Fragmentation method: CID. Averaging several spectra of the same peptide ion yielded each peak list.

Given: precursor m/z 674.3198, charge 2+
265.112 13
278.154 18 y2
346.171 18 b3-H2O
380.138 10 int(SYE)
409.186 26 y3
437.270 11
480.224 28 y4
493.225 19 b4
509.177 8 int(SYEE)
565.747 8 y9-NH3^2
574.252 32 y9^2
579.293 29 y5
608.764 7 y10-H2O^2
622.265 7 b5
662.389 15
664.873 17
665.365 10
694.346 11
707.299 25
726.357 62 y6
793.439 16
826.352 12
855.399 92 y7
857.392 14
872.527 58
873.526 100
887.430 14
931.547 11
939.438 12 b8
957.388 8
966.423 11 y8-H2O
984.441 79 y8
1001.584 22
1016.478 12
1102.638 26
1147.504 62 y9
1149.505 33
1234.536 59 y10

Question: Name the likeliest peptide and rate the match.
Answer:
1. ISYEEFVAMMK (prob. 99%)

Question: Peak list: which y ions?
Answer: y2, y3, y4, y5, y6, y7, y8, y9 and y10.

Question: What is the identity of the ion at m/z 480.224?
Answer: The ion at m/z 480.224 is y4, corresponding to the last 4 residues (AMMK), charge 1+.